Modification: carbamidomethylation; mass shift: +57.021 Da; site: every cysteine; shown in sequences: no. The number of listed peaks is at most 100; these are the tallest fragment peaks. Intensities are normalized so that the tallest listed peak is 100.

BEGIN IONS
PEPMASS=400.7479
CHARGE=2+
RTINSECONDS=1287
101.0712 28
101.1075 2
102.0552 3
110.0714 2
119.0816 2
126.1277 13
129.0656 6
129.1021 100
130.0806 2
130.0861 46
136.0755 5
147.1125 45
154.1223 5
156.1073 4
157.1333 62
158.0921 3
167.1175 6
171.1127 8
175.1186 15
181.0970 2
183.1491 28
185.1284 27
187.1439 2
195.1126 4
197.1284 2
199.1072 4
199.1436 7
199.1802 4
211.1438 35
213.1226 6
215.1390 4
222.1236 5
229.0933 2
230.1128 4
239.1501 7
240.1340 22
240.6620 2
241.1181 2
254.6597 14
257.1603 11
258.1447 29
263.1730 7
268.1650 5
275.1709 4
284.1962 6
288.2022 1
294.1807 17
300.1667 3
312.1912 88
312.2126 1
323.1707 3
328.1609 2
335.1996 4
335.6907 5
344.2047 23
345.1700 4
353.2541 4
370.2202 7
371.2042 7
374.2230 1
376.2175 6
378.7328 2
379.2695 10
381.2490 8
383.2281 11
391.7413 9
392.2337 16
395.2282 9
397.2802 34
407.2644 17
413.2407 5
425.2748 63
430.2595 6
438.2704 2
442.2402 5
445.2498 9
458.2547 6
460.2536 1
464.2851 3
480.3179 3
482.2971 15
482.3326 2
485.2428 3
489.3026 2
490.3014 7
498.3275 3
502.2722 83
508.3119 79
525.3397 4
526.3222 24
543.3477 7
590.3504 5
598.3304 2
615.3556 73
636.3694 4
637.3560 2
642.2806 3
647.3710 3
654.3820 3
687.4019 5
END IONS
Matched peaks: y1 +K 147.1125; y2 +Q 275.1709; y3 +T 376.2175; y4 +I 489.3026; b2 +TP 199.1072; b3 +L 312.1912; b4 +I 425.2748; b5 +T 526.3222; b6 +Q 654.3820; y1-H2O 129.1021; y1-NH3 130.0861; y2-H2O 257.1603; y2-NH3 258.1447; b2-H2O 181.0970; b3-H2O 294.1807; b4-H2O 407.2644; b5-H2O 508.3119; b6-H2O 636.3694; b6-NH3 637.3560; a2 171.1127; a3 284.1962; a4 397.2802; a5 498.3275; precursor-H2O++ 391.7413; precursor-NH3++ 392.2337; immonium Q 101.0712; immonium K 101.1075
Candidates:
1. TPLITQK: very weak
2. LAEVIQK: very weak

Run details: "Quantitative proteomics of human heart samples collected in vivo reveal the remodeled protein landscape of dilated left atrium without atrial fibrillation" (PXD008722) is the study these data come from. Organism: Homo sapiens. Sample details: material: right atrium biopsy; clinical group: mitral valve regurgitation; fraction: 1. Proteolysis was carried out with trypsin. Recorded with HCD fragmentation (instrument: Q Exactive).